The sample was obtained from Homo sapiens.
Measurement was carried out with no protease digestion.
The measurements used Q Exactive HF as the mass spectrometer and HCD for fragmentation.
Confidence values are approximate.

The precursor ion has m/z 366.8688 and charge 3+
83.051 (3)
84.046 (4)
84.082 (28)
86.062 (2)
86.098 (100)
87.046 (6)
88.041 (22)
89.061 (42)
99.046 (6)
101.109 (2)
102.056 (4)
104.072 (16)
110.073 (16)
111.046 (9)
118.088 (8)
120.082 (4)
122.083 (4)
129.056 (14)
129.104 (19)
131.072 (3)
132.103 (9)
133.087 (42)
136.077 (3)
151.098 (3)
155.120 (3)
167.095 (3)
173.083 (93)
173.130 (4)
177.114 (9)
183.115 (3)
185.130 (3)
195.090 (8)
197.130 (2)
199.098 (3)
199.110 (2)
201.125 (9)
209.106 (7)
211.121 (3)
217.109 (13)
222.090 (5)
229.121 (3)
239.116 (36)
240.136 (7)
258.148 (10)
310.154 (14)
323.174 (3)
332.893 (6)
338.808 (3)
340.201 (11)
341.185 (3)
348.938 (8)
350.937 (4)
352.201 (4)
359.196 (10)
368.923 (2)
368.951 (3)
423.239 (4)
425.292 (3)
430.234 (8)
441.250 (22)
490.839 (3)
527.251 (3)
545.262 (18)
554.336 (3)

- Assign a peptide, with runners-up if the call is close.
  KETADITHAL
Chance of being right: 0.99

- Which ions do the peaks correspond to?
  132.103 = y(1), 340.201 = y(3), 441.250 = y(4), 554.336 = y(5), 258.148 = b(2), 359.196 = b(3), 430.234 = b(4), 545.262 = b(5), 185.130 = y(2)-H2O, 423.239 = y(4)-H2O, 240.136 = b(2)-H2O, 341.185 = b(3)-H2O, 527.251 = b(5)-H2O, 101.109 = a(1), 310.154 = internal THA, 352.201 = internal ITH, 84.046 = E-H2O immonium, 84.082 = K-NH3 immonium, 86.098 = L/I immonium, 88.041 = D immonium, 102.056 = E immonium, 110.073 = H immonium

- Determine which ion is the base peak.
  The identity of the m/z 86.098 peak is L/I immonium: the immonium ion of leucine or isoleucine.

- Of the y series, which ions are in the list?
  y1, y3, y4 and y5.